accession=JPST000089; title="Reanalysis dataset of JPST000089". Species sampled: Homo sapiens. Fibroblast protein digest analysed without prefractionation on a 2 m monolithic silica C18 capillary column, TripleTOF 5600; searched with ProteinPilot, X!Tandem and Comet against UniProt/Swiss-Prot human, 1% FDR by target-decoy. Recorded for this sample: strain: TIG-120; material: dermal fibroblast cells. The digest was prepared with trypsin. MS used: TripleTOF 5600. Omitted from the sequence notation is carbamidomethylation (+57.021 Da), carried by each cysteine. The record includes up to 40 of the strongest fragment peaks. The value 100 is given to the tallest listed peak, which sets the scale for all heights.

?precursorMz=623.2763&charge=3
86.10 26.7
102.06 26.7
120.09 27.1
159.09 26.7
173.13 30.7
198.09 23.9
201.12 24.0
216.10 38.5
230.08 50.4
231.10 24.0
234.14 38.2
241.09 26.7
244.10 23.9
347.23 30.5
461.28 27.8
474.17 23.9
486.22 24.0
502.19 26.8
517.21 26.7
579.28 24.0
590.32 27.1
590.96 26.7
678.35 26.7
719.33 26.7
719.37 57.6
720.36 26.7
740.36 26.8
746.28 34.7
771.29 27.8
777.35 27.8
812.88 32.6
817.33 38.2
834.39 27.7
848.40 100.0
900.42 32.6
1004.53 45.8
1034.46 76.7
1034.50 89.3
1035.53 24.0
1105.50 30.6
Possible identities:
1. DNFGGGNTAWEEENLSK, 0.99
Modified residues: none | Elemental formula: C79H114N22O31 | Theoretical neutral mass: 1866.8020 Da | Share of listed intensity explained: 55% | Bonds covered: 9 of 16 | Protein: Protein disulfide isomerase CRELD1 (CRELD1, Q96HD1) | Position in protein: 66-82 | Taxon: Homo sapiens | Observed mass: 1866.807 Da | Order taken from the database: D1-N2, F3-T8, S16-K17
Annotated peaks: 86.10 -> immonium L/I, 102.06 -> immonium E, 159.09 -> immonium W, 173.13 -> LS-CO internal, 198.09 -> NT-H2O internal, 201.12 -> LS internal, 216.10 -> NT internal, 230.08 -> b2, 234.14 -> y2, 347.23 -> y3, 461.28 -> y4, 474.17 -> b5-NH3, 486.22 -> EENL internal, 590.32 -> y5, 719.37 -> y6, 746.28 -> b8-NH3, 817.33 -> b9-NH3, 848.40 -> y7, 1034.46 -> y8, 1105.50 -> y9